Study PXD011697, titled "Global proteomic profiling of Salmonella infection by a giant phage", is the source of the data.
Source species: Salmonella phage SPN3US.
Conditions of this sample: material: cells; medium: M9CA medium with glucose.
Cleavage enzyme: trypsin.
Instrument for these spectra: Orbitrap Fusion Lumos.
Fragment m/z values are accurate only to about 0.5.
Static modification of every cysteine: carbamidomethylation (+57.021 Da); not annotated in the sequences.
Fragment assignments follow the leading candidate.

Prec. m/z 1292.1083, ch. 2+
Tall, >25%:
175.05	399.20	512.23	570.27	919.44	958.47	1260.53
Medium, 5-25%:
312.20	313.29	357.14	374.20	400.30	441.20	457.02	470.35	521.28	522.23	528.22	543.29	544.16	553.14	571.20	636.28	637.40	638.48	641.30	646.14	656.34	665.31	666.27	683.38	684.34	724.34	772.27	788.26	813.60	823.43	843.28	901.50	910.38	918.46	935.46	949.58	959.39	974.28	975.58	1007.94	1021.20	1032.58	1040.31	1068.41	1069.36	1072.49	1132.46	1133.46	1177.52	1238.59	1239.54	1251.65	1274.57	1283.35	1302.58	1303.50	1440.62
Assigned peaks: y1 +R = 175.05 | y2 +H = 312.20 | y3 +S = 399.20 | y4 +I = 512.23 | y5 +E = 641.30 | y6 +M(ox) = 788.26 | y10 = 1132.46 | y12 +GL = 1302.58 | y14^2 +WH = 813.60 | b4 = 441.20 | b5 +E = 570.27 | b6 +L = 683.38 | b7 +C = 843.28 | b8 +D = 958.47 | b5-17 = 553.14 | b6-18 = 665.31 | b6-17 = 666.27 | precursor-18^2 = 1283.35 | y3 M+1 = 400.30 | b5 M+1 = 571.20 | b6 M+1 = 684.34 | b8 M+1 = 959.39
Call: LAQQELCDWHGLGTSVM(ox)EISHR (0.99)
Monoisotopic mass: 2582.2006 Da | Mass error: +0.6 ppm | Share of listed intensity explained: 40% | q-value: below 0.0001